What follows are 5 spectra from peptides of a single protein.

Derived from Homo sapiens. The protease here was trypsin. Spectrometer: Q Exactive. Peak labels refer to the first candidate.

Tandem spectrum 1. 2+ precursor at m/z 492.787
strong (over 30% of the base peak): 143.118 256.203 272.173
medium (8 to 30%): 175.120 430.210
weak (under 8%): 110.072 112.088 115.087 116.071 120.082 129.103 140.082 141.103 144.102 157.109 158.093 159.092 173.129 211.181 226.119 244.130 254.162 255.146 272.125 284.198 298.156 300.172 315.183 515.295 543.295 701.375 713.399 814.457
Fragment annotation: 112.088 R-NH3 immonium, 143.118 a1, 157.109 y1-H2O, 158.093 y1-NH3, 159.092 W immonium, 175.120 y1, 244.130 int. KD, 254.162 y2-H2O, 255.146 y2-NH3, 256.203 a2, 272.173 y2, 284.198 b2, 300.172 int. LW, 315.183 int. WK, 430.210 int. WKD, 515.295 y4, 543.295 int. LWKD, 701.375 y5, 713.399 b5, 814.457 y6
ID: [+57.0215]-LLWKDPR
ID confidence: probable, 90%

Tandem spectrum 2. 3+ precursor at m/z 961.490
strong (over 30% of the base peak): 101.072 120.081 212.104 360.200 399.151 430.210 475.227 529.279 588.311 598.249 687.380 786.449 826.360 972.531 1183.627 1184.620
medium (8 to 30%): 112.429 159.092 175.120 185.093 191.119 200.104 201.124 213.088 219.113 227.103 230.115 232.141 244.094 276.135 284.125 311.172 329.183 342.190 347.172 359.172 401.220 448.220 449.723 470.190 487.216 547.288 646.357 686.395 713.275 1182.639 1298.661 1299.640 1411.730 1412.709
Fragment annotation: 101.072 Q immonium, 120.081 F immonium, 159.092 W immonium, 175.120 y1, 185.093 int. DP-CO, 191.119 a2, 200.104 int. AQ, 201.124 int. TV, 212.104 int. PN, 213.088 int. DP, 219.113 b2, 227.103 int. PE, 230.115 int. QT, 232.141 y2, 244.094 int. N[+0.9840]Q, 276.135 int. FQ, 284.125 int. PEG, 311.172 int. QTV-H2O, 329.183 int. QTV, 342.190 y3-H2O, 347.172 b3, 360.200 y3, 399.151 int. DPEG, 430.210 b4-H2O, 448.220 b4, 470.190 int. PEGDA, 475.227 y4, 529.279 b5-H2O, 547.288 b5, 588.311 y5, 598.249 int. PEGDAQ, 646.357 b6, 687.380 y6, 786.449 y7, 972.531 y8, 1183.627 y10, 1184.620 y10+i, 1298.661 y11, 1411.730 y12
ID: AFQTVVLDPEGDAQIDPNWVVLN[+0.9840]QGR
ID confidence: confident, 98%

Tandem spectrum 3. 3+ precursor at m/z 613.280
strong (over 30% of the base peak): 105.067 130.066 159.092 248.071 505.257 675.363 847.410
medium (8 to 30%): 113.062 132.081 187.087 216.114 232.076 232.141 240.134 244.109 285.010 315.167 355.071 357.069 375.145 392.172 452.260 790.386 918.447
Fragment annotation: 159.092 W immonium, 216.114 int. GW-CO, 232.076 int. C[+57.0215]A, 232.141 y2, 244.109 int. GW, 248.071 b2, 375.145 y3-NH3, 392.172 y3, 505.257 y4, 675.363 y6, 790.386 y7, 847.410 y8, 918.447 y9
ID: SC[+57.0215]VC[+57.0215]AVGWAGN[+0.9840]GILC[+57.0215]GR
ID confidence: confident, 99%

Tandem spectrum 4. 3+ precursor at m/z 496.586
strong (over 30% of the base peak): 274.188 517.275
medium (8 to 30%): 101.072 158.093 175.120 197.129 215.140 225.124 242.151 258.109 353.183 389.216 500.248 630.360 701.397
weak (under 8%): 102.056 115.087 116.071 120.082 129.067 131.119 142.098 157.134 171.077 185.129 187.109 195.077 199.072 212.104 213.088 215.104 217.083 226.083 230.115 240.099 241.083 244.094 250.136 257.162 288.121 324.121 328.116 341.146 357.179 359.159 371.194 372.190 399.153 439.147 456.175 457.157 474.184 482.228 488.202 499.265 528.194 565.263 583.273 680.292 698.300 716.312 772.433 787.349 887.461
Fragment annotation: 101.072 Q immonium, 102.056 a1, 157.134 int. AL-CO, 158.093 y1-NH3, 175.120 y1, 185.129 int. AL, 187.109 int. DV-CO, 199.072 int. TN[+0.9840]-H2O, 215.104 int. DV, 215.140 a2, 217.083 int. TN[+0.9840], 225.124 b2-H2O, 230.115 int. QE-CO, 240.099 int. QE-H2O, 242.151 int. LQ, 244.094 int. QD, 250.136 y4-H2O²⁺, 257.162 y2-NH3, 258.109 int. QE, 274.188 y2, 288.121 int. TN[+0.9840]A, 341.146 int. QET-H2O, 353.183 b3-H2O, 357.179 int. LQD, 359.159 int. QET, 371.194 b3, 372.190 y3-NH3, 389.216 y3, 474.184 int. QETN[+0.9840], 482.228 b4-H2O, 499.265 y4-H2O, 500.248 y4-NH3, 517.275 y4, 583.273 b5-H2O, 630.360 y5, 698.300 b6-H2O, 701.397 y6, 716.312 b6, 772.433 y7, 787.349 b7, 887.461 y8
ID: ELQETN[+0.9840]AALQDVR
ID confidence: probable, 95%

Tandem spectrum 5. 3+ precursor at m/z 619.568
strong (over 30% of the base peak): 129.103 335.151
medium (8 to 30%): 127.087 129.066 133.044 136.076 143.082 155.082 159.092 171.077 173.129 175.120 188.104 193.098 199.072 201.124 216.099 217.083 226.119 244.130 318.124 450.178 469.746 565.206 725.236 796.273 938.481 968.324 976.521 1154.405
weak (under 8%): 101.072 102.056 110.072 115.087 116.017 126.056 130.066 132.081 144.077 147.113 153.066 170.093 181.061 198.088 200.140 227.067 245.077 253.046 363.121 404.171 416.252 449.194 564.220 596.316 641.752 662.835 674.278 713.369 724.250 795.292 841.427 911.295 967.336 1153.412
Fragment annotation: 102.056 E immonium, 133.044 C(cam) immonium, 159.092 W immonium, 175.120 y1, 188.104 a2, 198.088 b2-H2O, 199.072 b2-NH3, 216.099 b2, 217.083 int. TD, 227.067 int. DE-H2O, 244.130 int. DK, 245.077 int. DE, 318.124 y2-NH3, 335.151 y2, 363.121 y5²⁺, 450.178 y3, 565.206 y4, 641.752 y10²⁺, 725.236 y5, 796.273 y6, 911.295 y7, 968.324 y8, 1154.405 y9
ID: NTDEDKWGDAC[+57.0215]DN[+0.9840]C[+57.0215]R
ID confidence: confident, 99%

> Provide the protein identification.
Cartilage oligomeric matrix protein (COMP, P49747).

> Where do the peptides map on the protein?
ELQETNAALQDVR (37-49), SCVCAVGWAGNGILCGR (252-268), NTDEDKWGDACDNCR (338-352), AFQTVVLDPEGDAQIDPNWVVLNQGR (533-558), LLWKDPR (666-672).

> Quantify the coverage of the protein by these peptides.
They cover 78 of 757 residues (10%).